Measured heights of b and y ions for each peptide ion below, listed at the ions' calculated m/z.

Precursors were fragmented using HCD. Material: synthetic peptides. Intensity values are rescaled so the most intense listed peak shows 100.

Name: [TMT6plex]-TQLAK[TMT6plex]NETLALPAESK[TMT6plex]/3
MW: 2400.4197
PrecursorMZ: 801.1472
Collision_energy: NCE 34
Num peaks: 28
331.218 7 b(1)
376.276 9 y(1)
380.724 17 y(5)++
437.266 4 y(6)++
459.276 6 b(2)
463.308 19 y(2)
500.831 7 b(5)++
557.853 6 b(6)++
572.361 5 b(3)
592.350 10 y(3)
622.374 22 b(7)++
643.398 4 b(4)
663.387 10 y(4)
672.898 31 b(8)++
729.440 44 b(9)++
760.440 99 y(5)
764.959 100 b(10)++
821.501 53 b(11)++
873.524 10 y(6)
880.022 2 y(12)++
905.546 1 b(13)++
915.540 2 y(13)++
944.561 8 y(7)
970.067 1 b(14)++
972.083 2 y(14)++
1036.112 1 y(15)++
1057.646 2 y(8)
1158.693 2 y(9)

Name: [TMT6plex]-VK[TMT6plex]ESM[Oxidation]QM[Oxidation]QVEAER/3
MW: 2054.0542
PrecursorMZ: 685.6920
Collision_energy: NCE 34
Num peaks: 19
175.119 100 y(1)
304.162 7 y(2)
329.239 25 b(1)
343.752 16 b(2)++
375.199 55 y(3)
408.273 47 b(3)++
451.789 44 b(4)++
504.241 24 y(4)
525.307 13 b(5)++
589.336 20 b(6)++
603.310 25 y(5)
686.497 3 b(2)
726.883 8 b(8)++
731.368 29 y(6)
776.417 4 b(9)++
840.939 5 b(10)++
876.457 15 b(11)++
940.979 1 b(12)++
1006.462 3 y(8)

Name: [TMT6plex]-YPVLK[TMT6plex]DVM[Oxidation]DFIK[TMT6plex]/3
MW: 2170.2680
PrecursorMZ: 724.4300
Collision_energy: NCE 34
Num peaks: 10
376.276 45 y(1)
393.234 100 b(1)
489.360 18 y(2)
530.352 18 b(5)++
587.865 91 b(6)++
636.428 45 y(3)
637.400 36 b(7)++
751.455 9 y(4)
768.431 27 b(9)++
890.028 45 y(11)++

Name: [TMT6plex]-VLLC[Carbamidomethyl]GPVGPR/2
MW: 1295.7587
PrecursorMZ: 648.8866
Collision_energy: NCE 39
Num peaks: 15
175.119 65 y(1)
272.172 11 y(2)
329.193 16 y(3)
329.239 91 b(1)
442.323 70 b(2)
525.314 11 y(5)
555.407 39 b(3)
582.336 25 y(6)
715.437 23 b(4)
742.366 44 y(7)
772.459 83 b(5)
855.451 44 y(8)
869.512 6 b(6)
968.535 100 y(9)
1025.602 15 b(8)

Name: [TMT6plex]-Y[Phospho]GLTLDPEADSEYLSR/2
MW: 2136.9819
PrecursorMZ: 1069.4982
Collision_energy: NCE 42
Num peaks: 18
175.119 75 y(1)
262.151 23 y(2)
375.235 15 y(3)
473.200 57 b(1)
530.221 51 b(2)
538.298 46 y(4)
643.305 41 b(3)
667.341 6 y(5)
744.353 25 b(4)
754.373 100 y(6)
857.437 14 b(5)
869.400 10 y(7)
940.437 20 y(8)
972.464 82 b(6)
1069.480 3 y(9)
1166.532 94 y(10)
1198.559 4 b(8)
1281.559 3 y(11)

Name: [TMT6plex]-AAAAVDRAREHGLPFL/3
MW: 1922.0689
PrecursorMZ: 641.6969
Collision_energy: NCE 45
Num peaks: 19
132.102 11 y(1)
279.170 88 y(2)
301.207 58 b(1)
372.244 57 b(2)
376.223 40 y(3)
442.761 12 b(7)++
443.282 68 b(3)
514.319 100 b(4)
556.330 14 b(9)++
598.338 91 y(10)++
613.387 22 b(5)
620.852 9 b(10)++
683.388 9 y(6)
689.381 7 b(11)++
717.892 12 b(12)++
728.414 46 b(6)
776.423 7 y(14)++
884.515 6 b(7)
1039.568 9 y(9)

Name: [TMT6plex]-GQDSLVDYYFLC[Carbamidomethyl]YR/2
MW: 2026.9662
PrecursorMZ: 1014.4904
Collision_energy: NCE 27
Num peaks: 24
175.119 15 y(1)
287.192 8 b(1)
338.182 7 y(2)
415.250 12 b(2)
498.213 8 y(3)
530.277 100 b(3)
611.297 6 y(4)
617.309 10 b(4)
730.393 14 b(5)
758.365 7 y(5)
829.462 18 b(6)
921.429 5 y(6)
944.489 87 b(7)
1084.492 61 y(7)
1107.552 9 b(8)
1199.519 9 y(8)
1270.615 7 b(9)
1298.587 5 y(9)
1411.672 2 y(10)
1417.684 5 b(10)
1498.703 22 y(11)
1530.768 5 b(11)
1613.730 2 y(12)
1690.798 1 b(12)

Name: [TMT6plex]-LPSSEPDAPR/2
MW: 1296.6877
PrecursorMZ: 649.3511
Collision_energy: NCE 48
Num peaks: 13
175.119 67 y(1)
272.172 30 y(2)
343.209 100 y(3)
343.254 46 b(1)
440.307 1 b(2)
458.236 1 y(4)
527.339 4 b(3)
555.289 17 y(5)
614.371 4 b(4)
743.414 6 b(5)
771.363 1 y(7)
858.395 2 y(8)
955.448 8 y(9)

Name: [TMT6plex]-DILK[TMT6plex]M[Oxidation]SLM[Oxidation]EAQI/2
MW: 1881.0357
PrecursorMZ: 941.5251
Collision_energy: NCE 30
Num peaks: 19
260.160 7 y(2)
331.198 3 y(3)
345.197 23 b(1)
458.281 11 b(2)
460.240 2 y(4)
571.365 12 b(3)
581.849 7 b(6)++
607.276 3 y(5)
638.391 15 b(7)++
711.909 16 b(8)++
776.430 47 b(9)++
811.949 93 b(10)++
875.978 100 b(11)++
928.623 11 b(4)
1075.659 3 b(5)
1162.691 3 b(6)
1275.775 6 b(7)
1311.685 3 y(9)
1622.890 4 b(10)

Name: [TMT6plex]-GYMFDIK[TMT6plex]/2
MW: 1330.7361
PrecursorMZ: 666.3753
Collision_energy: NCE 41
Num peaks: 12
287.192 66 b(1)
376.276 73 y(1)
450.255 71 b(2)
489.360 100 y(2)
581.295 46 b(3)
604.387 23 y(3)
728.364 16 b(4)
751.455 16 y(4)
843.391 99 b(5)
882.496 8 y(5)
956.475 7 b(6)
1045.559 3 y(6)

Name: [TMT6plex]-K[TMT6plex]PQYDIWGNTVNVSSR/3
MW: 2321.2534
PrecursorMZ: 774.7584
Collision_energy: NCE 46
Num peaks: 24
175.119 28 y(1)
262.151 7 y(2)
294.218 13 b(1)++
342.744 4 b(2)++
349.183 9 y(3)
406.773 16 b(3)++
448.251 8 y(4)
488.305 7 b(4)++
545.818 100 b(5)++
562.294 11 y(5)
587.428 34 b(1)
602.361 8 b(6)++
661.363 8 y(6)
695.400 2 b(7)++
723.911 5 b(8)++
762.410 5 y(7)
780.932 2 b(9)++
812.539 2 b(3)
876.453 4 y(8)
933.475 18 y(9)
1090.630 8 b(5)
1119.554 6 y(10)
1232.638 4 y(11)
1347.665 1 y(12)

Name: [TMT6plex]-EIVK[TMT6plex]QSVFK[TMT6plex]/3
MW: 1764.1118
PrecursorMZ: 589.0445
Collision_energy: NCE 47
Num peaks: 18
359.213 100 b(1)
376.276 35 y(1)
464.815 10 b(4)++
472.297 56 b(2)
523.344 34 y(2)
528.845 11 b(5)++
571.365 31 b(3)
572.361 19 b(6)++
597.884 3 y(6)++
621.895 3 b(7)++
622.413 11 y(3)
647.418 3 y(7)++
703.960 2 y(8)++
709.445 16 y(4)
837.503 8 y(5)
928.623 2 b(4)
1056.682 2 b(5)
1143.714 1 b(6)

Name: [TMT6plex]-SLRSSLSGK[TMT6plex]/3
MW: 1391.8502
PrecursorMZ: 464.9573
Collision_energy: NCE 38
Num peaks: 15
260.668 5 y(3)++
293.697 23 b(3)++
317.202 13 b(1)
337.213 4 b(4)++
376.276 44 y(1)
380.729 10 b(5)++
430.286 16 b(2)
433.297 60 y(2)
480.787 4 b(7)++
509.298 5 b(8)++
520.329 100 y(3)
538.835 7 y(8)++
633.413 20 y(4)
720.445 13 y(5)
807.477 14 y(6)

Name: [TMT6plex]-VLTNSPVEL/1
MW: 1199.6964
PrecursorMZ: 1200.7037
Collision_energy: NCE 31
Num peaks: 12
261.145 2 y(2)
329.239 53 b(1)
442.323 53 b(2)
457.266 18 y(4)
543.370 43 b(3)
544.298 6 y(5)
657.413 64 b(4)
744.445 100 b(5)
841.498 3 b(6)
872.472 3 y(8)
940.567 25 b(7)
1069.609 33 b(8)